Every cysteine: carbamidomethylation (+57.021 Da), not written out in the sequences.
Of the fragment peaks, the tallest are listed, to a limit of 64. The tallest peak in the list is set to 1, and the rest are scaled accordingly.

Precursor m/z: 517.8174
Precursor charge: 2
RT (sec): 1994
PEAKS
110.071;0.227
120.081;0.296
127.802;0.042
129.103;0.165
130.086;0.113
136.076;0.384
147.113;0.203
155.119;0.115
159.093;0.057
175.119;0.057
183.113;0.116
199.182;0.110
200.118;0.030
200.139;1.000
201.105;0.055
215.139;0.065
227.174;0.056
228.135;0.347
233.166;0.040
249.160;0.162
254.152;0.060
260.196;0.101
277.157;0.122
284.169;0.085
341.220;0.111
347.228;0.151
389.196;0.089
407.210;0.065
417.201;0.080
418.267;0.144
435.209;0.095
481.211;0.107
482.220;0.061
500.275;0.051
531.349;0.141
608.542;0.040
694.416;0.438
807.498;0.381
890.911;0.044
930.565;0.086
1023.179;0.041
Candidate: NLIYIASLK, confident, 99%
Error: +3.0 ppm; Share of listed intensity explained: 67%; Neutral mass: 1033.620 Da
Peak labels: 129.103 -> y1-H2O | 130.086 -> y1-NH3 | 136.076 -> Y immonium | 147.113 -> y1 | 199.182 -> LI-CO internal | 200.139 -> a2 | 227.174 -> LI internal | 228.135 -> b2 | 249.160 -> IY-CO internal | 260.196 -> y2 | 277.157 -> IY internal | 341.220 -> b3 | 347.228 -> y3 | 418.267 -> y4 | 531.349 -> y5 | 694.416 -> y6 | 807.498 -> y7

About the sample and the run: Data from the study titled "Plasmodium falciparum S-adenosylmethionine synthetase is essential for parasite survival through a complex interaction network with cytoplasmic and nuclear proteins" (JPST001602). Recorded for this sample: organism: Plasmodium falciparum; strain: NF54; extract: streptavidin pull-down of biotinylated proteins; method: nanoLC-MS/MS Orbitrap Exploris 480 DDA positive mode. Proteolytic enzyme: trypsin. Precursors were fragmented using HCD.